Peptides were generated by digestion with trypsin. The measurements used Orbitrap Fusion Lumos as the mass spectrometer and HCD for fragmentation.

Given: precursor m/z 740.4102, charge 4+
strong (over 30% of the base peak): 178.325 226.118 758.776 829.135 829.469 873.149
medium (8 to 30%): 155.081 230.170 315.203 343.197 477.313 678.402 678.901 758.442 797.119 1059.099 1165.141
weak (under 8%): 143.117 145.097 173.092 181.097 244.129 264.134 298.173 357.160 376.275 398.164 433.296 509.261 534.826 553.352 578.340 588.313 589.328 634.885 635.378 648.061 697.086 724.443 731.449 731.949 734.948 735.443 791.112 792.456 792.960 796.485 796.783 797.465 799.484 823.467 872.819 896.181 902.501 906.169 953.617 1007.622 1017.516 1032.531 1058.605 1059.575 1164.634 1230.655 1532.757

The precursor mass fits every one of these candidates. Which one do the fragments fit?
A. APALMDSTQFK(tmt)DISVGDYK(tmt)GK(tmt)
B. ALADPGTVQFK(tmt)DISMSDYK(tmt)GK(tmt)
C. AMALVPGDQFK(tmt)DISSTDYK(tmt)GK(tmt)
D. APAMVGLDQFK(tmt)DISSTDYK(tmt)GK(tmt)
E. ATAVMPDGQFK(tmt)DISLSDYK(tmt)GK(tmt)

Answer E: ATAVMPDGQFK(tmt)DISLSDYK(tmt)GK(tmt). The number of matched b and y ions is 6 for A, 6 for B, 5 for C, 5 for D and 17 for E.

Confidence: 99%
Fragment ions: b(3)-H2O = 226.118, y(14)³⁺ iso1 = 758.776, y(16)³⁺ = 829.135, y(4)²⁺ = 477.313, y(14)³⁺ = 758.442, tag ion = 230.170, b(2)-H2O = 155.081, b(4) = 343.197, a(4) = 315.203, y(8)²⁺ iso1 = 678.901, y(8)²⁺ = 678.402, y(17)³⁺ = 872.819, y(9)²⁺ iso1 = 735.443, y(9)²⁺ = 734.948, y(6)²⁺ = 578.340, y(4) = 953.617, a(2) = 145.097, b(2) = 173.092, b(3) = 244.129, y(2) = 433.296, y(15)³⁺ = 796.783, y(1) = 376.275, y(10)²⁺ = 792.456, y(5)²⁺ = 534.826, y(7)²⁺ = 634.885, internal PDGQ = 398.164